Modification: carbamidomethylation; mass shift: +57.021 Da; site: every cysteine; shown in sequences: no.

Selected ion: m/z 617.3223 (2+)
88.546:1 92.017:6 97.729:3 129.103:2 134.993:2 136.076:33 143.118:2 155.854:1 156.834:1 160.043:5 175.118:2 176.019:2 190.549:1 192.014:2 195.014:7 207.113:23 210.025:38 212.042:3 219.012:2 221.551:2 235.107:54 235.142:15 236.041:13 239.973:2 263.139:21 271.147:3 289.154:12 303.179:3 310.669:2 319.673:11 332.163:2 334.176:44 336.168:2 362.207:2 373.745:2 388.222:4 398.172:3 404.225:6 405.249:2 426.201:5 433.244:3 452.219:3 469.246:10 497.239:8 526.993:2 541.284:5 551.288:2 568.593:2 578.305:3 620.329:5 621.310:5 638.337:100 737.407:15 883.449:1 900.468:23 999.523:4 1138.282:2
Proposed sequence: YAVYVPHTAGR (firm, 99%)
Modifications: none; Formula: C57H84N16O15; Mass error: -0.1 ppm; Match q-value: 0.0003; Taxon: Chlamydomonas reinhardtii; Order not shown by the fragments: Y1-A2, A9-G10
Interpreted peaks: 175.118 is y1; 303.179 is y3; 404.225 is y4; 541.284 is y5; 271.147 is y5(2+); 638.337 is y6; 319.673 is y6(2+); 737.407 is y7; 900.468 is y8; 235.107 is b2; 334.176 is b3; 497.239 is b4; 620.329 is y6-H2O; 621.310 is y6-NH3; 310.669 is y6-H2O(2+); 883.449 is y8-NH3; 207.113 is a2; 469.246 is a4; 235.142 is internal VY-CO; 263.139 is internal VY; 336.168 is internal PHT; 362.207 is internal VYV; 433.244 is internal AVYV; 136.076 is Y immonium

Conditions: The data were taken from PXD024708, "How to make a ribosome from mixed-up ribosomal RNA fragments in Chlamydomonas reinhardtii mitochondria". The analysed material came from Chlamydomonas reinhardtii. Methanol/ammonium acetate precipitation, DTT reduction, iodoacetamide alkylation, trypsin digestion; nanoLC (C18, 160 min gradient) on Q Exactive Plus, positive mode DDA, HCD top10. Protease: trypsin.